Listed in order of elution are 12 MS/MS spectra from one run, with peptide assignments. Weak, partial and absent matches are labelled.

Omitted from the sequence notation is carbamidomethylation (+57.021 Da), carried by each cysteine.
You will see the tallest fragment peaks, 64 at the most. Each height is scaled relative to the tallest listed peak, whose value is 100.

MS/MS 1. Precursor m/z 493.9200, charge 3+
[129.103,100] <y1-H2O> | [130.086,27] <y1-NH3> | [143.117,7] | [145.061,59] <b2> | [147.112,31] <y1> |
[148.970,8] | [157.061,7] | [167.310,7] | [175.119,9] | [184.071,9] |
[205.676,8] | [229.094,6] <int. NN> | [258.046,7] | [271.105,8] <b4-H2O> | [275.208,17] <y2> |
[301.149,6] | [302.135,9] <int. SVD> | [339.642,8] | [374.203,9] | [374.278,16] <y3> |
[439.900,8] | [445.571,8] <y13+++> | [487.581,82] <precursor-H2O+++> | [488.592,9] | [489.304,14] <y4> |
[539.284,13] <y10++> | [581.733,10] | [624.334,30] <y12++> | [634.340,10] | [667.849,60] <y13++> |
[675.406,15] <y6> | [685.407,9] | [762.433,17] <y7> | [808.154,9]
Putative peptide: SGSGINNSSSVDVKK isolated at M+1
Confidence: firm
Close rivals: nothing close
PTMs: none
Calculated mass: 1477.7372 Da
Matched intensity: 79%
Bond coverage: 9 of 14
Taxon: Dictyostelium discoideum

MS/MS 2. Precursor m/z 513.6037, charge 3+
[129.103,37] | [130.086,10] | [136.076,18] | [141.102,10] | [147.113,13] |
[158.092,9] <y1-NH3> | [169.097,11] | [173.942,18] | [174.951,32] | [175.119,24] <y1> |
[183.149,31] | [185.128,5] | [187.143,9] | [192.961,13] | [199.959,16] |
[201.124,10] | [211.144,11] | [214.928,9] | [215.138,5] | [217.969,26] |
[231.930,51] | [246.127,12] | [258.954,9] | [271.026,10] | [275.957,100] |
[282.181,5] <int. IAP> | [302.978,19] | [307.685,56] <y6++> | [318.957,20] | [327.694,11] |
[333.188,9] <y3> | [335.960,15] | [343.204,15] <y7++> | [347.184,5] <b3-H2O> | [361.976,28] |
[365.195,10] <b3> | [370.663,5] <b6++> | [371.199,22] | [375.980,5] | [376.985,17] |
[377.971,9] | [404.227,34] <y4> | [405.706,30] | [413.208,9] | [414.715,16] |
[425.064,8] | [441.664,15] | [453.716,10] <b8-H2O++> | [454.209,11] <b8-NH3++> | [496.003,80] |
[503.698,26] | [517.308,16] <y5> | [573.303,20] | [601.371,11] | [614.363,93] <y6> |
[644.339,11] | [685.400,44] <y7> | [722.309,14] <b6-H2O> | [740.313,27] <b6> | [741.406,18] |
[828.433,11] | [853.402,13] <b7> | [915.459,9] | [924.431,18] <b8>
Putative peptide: NIHCNTIAPIAASR isolated at M+1
Confidence: firm
Close rivals: nothing close
PTMs: only the fixed ones
Calculated mass: 1536.7831 Da
Matched intensity: 32%
Bond coverage: 8 of 13
Taxon: Dictyostelium discoideum

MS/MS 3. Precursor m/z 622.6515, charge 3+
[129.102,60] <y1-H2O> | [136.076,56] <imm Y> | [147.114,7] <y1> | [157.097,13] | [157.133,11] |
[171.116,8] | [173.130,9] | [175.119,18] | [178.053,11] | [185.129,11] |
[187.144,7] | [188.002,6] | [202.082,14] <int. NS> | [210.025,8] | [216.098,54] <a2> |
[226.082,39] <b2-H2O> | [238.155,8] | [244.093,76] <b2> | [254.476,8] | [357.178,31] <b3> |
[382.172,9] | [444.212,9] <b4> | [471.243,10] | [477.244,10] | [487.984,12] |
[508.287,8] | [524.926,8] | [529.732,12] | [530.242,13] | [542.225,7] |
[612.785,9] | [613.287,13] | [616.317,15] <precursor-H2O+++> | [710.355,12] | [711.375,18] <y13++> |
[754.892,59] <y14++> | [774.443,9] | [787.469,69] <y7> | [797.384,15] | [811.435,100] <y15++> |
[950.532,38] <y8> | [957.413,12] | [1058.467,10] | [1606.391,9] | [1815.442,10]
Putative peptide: NELSGNSNVYPNSTLKK isolated at M+1
Confidence: good
Close rivals: nothing close
PTMs: none
Calculated mass: 1863.9327 Da
Matched intensity: 68%
Bond coverage: 6 of 16
Taxon: Dictyostelium discoideum

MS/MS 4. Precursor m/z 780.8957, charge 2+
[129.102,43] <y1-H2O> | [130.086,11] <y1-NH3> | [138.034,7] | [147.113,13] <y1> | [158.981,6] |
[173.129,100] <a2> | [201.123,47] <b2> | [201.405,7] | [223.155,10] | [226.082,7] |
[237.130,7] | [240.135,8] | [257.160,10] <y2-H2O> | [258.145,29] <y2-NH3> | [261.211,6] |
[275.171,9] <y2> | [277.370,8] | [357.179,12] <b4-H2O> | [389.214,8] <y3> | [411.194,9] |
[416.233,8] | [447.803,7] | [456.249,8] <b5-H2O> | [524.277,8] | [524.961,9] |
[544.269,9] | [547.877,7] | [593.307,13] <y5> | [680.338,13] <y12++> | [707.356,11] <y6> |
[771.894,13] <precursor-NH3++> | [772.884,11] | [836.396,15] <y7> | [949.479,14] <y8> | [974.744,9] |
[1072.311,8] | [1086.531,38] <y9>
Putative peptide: TVSSVHLENGFNQK isolated at M+1
Confidence: firm
Close rivals: nothing close
PTMs: none
Calculated mass: 1558.7740 Da
Matched intensity: 73%
Bond coverage: 9 of 13
Taxon: Dictyostelium discoideum

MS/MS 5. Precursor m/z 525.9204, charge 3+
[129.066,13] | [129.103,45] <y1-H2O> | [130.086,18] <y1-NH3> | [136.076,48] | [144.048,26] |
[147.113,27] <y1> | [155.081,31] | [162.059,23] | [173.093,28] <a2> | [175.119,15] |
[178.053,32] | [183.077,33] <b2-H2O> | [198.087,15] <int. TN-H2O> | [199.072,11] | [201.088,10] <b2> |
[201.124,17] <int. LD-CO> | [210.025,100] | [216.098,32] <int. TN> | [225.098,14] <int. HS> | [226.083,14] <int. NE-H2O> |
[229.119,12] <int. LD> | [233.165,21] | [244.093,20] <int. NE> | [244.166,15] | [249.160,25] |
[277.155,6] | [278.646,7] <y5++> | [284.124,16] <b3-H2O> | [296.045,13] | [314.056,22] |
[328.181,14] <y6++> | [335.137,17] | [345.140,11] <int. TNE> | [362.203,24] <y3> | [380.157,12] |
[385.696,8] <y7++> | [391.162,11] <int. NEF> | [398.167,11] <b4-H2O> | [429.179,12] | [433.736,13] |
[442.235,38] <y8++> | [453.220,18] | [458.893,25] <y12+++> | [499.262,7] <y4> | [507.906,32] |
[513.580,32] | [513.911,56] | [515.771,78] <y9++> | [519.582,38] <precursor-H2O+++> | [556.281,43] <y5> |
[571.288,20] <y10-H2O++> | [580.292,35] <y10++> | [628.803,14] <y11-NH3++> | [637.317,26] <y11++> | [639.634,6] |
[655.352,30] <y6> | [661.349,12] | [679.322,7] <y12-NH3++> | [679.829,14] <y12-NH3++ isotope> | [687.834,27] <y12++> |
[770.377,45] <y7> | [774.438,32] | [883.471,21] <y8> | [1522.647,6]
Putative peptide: EATNEFLDVGHSQK isolated at M+1
Confidence: firm
Close rivals: nothing close
PTMs: none
Calculated mass: 1573.7372 Da
Matched intensity: 57%
Bond coverage: 11 of 13
Taxon: Dictyostelium discoideum

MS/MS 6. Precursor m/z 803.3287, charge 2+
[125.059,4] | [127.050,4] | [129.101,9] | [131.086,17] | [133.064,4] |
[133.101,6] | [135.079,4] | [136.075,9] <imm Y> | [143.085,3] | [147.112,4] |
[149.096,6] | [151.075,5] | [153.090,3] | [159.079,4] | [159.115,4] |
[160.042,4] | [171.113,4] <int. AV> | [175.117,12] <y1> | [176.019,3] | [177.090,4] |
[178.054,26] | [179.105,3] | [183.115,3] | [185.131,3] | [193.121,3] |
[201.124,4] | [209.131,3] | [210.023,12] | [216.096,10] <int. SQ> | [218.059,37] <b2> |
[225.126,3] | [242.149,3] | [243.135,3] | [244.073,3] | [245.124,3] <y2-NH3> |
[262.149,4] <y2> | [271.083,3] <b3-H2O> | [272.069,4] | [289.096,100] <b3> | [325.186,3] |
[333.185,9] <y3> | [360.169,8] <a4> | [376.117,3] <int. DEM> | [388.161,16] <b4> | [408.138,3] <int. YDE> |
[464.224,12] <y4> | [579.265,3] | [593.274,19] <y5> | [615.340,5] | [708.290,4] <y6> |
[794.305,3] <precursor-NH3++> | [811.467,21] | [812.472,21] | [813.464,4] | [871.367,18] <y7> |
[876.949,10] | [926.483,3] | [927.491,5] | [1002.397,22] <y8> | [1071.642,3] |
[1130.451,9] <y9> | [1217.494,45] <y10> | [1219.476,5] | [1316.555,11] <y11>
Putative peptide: CGAVSQMYDEMASR isolated at M+1
Confidence: firm
Close rivals: nothing close
PTMs: only the fixed ones
Calculated mass: 1603.6429 Da
Matched intensity: 60%
Bond coverage: 12 of 13
Taxon: Dictyostelium discoideum

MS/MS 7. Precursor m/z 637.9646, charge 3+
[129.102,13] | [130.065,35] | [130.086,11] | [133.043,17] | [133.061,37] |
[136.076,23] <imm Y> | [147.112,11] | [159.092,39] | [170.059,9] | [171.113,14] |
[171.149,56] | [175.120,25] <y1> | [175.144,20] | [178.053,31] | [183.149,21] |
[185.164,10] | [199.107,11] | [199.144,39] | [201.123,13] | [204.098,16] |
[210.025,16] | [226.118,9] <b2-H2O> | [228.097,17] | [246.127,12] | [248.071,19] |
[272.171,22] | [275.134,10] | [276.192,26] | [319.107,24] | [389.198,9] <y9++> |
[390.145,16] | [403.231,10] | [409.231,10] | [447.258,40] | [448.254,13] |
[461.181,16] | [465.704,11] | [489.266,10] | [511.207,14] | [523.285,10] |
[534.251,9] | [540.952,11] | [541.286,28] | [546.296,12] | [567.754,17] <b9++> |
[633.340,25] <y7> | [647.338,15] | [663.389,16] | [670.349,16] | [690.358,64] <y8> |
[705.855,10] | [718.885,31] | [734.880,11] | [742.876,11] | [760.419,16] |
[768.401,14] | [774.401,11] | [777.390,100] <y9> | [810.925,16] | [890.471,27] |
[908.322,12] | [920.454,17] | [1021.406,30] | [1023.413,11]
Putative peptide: KDRDNYNNNSGGGGSSIR isolated at M+1
Confidence: tentative
Close rivals: nothing close

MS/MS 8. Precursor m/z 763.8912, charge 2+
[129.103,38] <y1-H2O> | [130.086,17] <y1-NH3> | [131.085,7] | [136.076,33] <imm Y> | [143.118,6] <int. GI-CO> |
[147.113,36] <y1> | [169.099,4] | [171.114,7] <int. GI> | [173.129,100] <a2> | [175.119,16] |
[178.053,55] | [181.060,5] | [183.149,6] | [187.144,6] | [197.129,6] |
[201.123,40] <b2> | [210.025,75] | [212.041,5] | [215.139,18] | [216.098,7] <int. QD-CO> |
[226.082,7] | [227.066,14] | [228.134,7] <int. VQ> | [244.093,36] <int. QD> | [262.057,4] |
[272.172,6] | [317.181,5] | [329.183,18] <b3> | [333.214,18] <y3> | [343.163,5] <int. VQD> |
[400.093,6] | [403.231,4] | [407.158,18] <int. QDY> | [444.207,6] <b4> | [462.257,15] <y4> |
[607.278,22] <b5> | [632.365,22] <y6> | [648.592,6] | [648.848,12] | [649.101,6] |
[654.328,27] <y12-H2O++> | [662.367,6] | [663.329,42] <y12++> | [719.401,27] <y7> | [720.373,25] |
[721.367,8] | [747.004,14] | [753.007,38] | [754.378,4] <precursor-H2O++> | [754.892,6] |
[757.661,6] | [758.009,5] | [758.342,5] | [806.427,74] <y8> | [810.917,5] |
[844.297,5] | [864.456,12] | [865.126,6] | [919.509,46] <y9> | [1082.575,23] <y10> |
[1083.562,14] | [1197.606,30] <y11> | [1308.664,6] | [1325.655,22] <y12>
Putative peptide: TVQDYISSGIESVK isolated at M+1
Confidence: firm
Close rivals: nothing close
PTMs: none
Calculated mass: 1524.7672 Da
Matched intensity: 63%
Bond coverage: 10 of 13
Taxon: Dictyostelium discoideum

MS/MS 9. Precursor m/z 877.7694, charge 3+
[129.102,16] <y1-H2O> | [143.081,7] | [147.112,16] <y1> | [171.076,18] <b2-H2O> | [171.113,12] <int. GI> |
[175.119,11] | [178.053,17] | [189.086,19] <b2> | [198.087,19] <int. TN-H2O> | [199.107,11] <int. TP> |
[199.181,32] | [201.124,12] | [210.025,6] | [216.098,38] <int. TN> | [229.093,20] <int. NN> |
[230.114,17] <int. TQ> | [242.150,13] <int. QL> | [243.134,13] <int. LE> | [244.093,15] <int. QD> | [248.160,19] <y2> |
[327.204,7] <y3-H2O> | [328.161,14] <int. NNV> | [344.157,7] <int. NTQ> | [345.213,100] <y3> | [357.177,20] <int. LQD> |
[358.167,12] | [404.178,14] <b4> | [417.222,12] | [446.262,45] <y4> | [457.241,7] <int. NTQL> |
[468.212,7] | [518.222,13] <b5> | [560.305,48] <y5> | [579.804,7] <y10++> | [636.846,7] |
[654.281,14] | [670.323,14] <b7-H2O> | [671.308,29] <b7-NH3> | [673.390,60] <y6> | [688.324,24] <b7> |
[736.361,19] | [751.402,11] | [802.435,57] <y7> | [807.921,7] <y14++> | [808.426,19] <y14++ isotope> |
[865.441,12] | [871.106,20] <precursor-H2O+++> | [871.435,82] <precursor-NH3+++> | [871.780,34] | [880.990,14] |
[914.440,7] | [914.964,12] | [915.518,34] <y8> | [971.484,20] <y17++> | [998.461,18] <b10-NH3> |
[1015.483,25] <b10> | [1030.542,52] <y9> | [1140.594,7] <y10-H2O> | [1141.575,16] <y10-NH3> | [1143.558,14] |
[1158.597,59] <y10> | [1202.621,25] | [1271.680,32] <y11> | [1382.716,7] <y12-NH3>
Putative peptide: STNTNGINNVNTQLQDLEINTPTK isolated at M+2
Confidence: speculative
Close rivals: STNTNGINNVN[Deamidated]TQLQDLEINTPTK isolated at M+1, speculative; STNTNGINNVNTQ[Deamidated]LQDLEINTPTK isolated at M+1, speculative; STNTNGINN[Deamidated]VNTQLQDLEINTPTK isolated at M+1, speculative
Taxon: Dictyostelium discoideum

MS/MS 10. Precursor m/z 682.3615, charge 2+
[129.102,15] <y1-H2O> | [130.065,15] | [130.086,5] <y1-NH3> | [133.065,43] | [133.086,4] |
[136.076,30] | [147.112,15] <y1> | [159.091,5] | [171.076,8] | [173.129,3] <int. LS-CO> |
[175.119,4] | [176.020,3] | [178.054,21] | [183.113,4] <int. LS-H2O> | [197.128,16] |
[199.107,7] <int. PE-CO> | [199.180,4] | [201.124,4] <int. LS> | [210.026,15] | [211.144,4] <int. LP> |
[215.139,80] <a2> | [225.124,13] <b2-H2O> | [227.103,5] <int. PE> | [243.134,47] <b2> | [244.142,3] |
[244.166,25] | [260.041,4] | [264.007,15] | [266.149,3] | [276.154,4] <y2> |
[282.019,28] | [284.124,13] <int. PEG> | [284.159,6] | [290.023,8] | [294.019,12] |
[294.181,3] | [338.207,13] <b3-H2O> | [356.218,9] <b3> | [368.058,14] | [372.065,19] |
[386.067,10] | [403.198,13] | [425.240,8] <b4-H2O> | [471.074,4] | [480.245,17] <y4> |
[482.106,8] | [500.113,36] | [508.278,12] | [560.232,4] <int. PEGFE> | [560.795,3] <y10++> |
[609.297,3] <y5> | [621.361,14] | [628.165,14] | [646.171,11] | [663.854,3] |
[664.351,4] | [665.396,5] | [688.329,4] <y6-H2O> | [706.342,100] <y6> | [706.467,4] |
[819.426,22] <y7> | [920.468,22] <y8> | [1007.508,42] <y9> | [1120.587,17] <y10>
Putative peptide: ELLSTLPEGFEK isolated at M+1
Confidence: firm
Close rivals: nothing close
PTMs: none
Calculated mass: 1361.7078 Da
Matched intensity: 52%
Bond coverage: 9 of 11
Taxon: Dictyostelium discoideum

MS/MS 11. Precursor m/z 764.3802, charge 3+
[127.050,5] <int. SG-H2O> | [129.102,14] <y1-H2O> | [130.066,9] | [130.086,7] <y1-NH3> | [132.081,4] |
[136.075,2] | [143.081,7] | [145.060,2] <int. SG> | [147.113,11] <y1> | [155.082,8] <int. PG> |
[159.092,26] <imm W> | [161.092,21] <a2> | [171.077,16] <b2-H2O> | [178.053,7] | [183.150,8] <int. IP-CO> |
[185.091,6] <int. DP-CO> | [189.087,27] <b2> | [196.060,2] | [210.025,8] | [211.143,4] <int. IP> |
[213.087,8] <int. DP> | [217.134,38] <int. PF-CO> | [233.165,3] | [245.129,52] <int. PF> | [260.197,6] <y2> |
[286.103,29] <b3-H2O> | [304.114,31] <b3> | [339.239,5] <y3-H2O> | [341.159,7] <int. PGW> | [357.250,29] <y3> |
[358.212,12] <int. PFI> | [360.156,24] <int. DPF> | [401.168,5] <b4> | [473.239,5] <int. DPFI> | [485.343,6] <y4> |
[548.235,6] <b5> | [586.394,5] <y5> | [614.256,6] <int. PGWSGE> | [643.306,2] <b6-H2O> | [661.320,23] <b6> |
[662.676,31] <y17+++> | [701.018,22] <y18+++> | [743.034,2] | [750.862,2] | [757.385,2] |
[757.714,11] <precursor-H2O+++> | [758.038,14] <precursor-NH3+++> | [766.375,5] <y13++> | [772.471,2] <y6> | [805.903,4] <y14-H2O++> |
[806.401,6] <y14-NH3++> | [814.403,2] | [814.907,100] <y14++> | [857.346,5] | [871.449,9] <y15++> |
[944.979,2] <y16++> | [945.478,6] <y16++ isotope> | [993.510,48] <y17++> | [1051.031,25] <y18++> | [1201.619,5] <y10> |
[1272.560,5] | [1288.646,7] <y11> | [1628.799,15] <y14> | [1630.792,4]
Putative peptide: TSDPFIPGWSGENEWTKPLK isolated at M+2
Confidence: firm
Close rivals: nothing close
PTMs: none
Calculated mass: 2288.1113 Da
Matched intensity: 92%
Bond coverage: 14 of 19
Taxon: Dictyostelium discoideum

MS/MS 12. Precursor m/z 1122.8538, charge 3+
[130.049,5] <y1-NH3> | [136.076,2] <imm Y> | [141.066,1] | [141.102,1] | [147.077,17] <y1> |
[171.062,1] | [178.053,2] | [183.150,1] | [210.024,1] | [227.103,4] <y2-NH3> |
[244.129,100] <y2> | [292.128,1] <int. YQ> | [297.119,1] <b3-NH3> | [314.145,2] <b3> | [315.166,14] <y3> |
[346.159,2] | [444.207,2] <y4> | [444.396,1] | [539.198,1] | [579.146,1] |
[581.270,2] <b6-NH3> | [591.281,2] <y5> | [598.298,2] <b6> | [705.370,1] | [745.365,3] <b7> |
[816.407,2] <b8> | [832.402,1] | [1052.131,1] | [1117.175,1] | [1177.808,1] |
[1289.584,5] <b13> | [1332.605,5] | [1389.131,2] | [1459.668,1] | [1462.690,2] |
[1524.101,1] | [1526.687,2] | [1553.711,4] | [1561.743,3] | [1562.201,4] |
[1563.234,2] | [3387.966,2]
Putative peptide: ANQGQVFASSNANPLYQQSNNGGENALFEAPQ isolated at M+1
Confidence: tentative
Close rivals: ANQGQVFASSNANPLYQQSNN[Deamidated]GGENALFEAPQ, speculative; ANQGQVFASSNANPLYQQSN[Deamidated]NGGENALFEAPQ, speculative; ANQGQVFASSNANPLYQQSNNGGEN[Deamidated]ALFEAPQ, speculative
Taxon: Dictyostelium discoideum

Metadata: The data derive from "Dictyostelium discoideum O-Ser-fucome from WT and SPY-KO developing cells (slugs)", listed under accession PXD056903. Sample source (organism): Dictyostelium discoideum. O-fucosylated proteins of Dictyostelium discoideum slugs were captured by immunoprecipitation with anti-O-Ser-fucose antibodies. Wild-type AX3 was compared with a spy knockout lacking the O-fucosyltransferase, using three biological replicates with three technical replicates each. The sample: strain: AX3; genotype: wild type; treatment: immunoprecipitation with anti-O-Ser-fucose antibody; extract: anti-FOS immunoprecipitate. Protein digestion was performed with trypsin. Instrument: Q Exactive Plus (fragmentation by HCD).